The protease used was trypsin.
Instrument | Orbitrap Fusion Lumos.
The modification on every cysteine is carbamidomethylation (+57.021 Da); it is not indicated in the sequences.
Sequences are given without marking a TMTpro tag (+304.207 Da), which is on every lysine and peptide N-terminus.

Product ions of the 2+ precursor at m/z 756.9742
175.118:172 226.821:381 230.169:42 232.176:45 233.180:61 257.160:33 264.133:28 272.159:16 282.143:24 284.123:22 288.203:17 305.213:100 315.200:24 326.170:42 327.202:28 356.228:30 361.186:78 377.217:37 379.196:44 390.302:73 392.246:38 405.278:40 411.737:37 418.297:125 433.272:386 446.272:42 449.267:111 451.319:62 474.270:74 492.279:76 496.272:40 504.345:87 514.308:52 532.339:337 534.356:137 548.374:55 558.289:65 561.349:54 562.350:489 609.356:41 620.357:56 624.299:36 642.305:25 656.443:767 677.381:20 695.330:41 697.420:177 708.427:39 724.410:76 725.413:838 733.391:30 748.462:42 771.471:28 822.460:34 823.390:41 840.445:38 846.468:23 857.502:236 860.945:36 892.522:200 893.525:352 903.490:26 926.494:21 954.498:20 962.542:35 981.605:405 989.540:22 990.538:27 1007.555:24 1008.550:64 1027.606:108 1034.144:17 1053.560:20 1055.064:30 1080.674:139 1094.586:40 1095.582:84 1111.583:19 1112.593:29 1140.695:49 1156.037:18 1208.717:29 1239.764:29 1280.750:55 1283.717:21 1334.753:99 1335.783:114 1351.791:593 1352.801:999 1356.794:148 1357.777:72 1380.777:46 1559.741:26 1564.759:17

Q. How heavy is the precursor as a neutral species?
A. Result 1511.934 Da; calc: (m/z − 1.00728) × 2.

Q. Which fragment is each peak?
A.
ion	m/z
y1	175.118
y2-NH3	257.160
whole tag	305.213
internal-PLD	326.170
y3-NH3	356.228
a1	405.278
b1	433.272
internal-PLDLG	496.272
a2	504.345
b2	532.339
internal-PLDLGL	609.356
y6	656.443
prec-NH3++	748.462
y7	771.471
b5	857.502
y9	981.605
b7	1027.606
y10	1080.674
b8	1140.695
b9	1239.764

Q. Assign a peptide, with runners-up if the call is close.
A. QVPLDLGLVVR - 0.99